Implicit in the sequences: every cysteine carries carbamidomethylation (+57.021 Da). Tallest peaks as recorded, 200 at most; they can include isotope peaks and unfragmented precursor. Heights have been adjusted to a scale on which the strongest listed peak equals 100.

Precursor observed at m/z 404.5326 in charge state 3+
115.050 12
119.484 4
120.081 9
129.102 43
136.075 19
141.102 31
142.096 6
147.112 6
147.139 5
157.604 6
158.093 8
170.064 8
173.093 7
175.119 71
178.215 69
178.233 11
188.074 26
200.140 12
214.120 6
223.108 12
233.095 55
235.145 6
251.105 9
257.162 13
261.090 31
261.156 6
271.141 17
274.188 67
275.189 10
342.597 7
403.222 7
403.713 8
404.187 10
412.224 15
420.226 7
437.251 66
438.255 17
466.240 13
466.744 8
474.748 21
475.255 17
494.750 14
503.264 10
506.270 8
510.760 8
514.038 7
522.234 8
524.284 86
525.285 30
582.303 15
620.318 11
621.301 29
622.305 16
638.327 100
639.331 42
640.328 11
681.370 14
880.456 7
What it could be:
- MEAK(gg)NSYVR: 0.99
Chemical formula: C50H82N16O17S; Monoisotopic mass: 1210.5765 Da; Source protein: TNF receptor-associated factor 2 (TRAF2, Q12933); Measured neutral mass: 1210.576 Da; Order not shown by the fragments: M1-E2
Annotation: immonium Y 136.075, y1-NH3 158.093, y1 175.119, internal SY-CO 223.108, a2 233.095, internal SY 251.105, y2-NH3 257.162, b2 261.090, y2 274.188, y2 M+1 275.189, y3-NH3 420.226, y3 437.251, y3 M+1 438.255, y4-H2O 506.270, y4 524.284, y4 M+1 525.285, y5-H2O 620.318, y5-NH3 621.301, y5-NH3 M+1 622.305, y5 638.327, y5 M+1 639.331, y5 M+2 640.328, y6 880.456

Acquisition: The biological material was derived from Homo sapiens. Sample conditions: strain: HEK293T; material: cells; genotype: mysterin RING finger and RZ finger mutant (H4014N/H4509A) overexpression; extract: K-ε-GG ubiquitin remnant peptide enrichment. The protease used was trypsin. Instrument: Orbitrap Fusion Lumos; fragmentation: HCD.